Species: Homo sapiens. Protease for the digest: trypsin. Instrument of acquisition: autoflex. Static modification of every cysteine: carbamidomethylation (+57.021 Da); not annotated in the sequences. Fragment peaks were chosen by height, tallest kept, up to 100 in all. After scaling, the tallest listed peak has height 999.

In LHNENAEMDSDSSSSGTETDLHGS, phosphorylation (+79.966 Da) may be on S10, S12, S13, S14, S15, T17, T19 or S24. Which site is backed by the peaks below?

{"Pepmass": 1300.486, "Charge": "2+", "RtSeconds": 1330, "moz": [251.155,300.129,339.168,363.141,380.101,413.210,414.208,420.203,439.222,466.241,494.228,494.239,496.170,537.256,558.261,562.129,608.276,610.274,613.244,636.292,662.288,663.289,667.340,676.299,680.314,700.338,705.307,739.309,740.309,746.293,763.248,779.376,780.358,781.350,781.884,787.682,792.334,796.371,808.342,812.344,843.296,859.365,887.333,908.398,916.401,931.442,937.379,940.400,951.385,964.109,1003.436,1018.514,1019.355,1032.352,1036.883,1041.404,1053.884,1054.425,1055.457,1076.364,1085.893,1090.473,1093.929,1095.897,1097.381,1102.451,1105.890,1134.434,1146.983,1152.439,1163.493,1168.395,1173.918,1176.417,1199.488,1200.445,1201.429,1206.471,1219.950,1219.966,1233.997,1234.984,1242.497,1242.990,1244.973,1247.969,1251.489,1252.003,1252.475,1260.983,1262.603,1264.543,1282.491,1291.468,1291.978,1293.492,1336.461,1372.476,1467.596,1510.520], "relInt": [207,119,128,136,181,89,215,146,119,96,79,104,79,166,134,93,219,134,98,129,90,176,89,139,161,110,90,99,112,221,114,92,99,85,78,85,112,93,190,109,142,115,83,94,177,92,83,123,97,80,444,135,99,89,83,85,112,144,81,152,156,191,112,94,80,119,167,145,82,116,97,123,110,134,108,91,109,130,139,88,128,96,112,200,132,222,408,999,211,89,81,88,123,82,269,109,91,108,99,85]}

The modified residue is S10: LHNENAEMDS[Phospho]DSSSSGTETDLHGS. A fit to y13 at 1264.543 and b11 at 1336.461 is obtained with S10 and not with S12. A fit to y13 at 1264.543 and b11 at 1336.461 is obtained with S10 and not with S13. For y11 at 1090.473, y13 at 1264.543 and b11 at 1336.461, S10 gives a match and placement on S14 gives none.

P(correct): 0.95
What each peak is:
y3	300.129
y4	413.210
a4	466.241
b4	494.239
b5	608.276
b6-NH3	662.288
y7-H2O	740.309
y8	859.365
y9	916.401
b18-H3PO4++	937.379
y10	1003.436
b19++	1036.883
y20++	1053.884
b9	1054.425
b20-NH3++	1085.893
y11	1090.473
b23++	1247.969
prec-H3PO4++	1251.489
y13	1264.543
prec-H2O++	1291.468
prec-NH3++	1291.978
b11	1336.461
b13	1510.520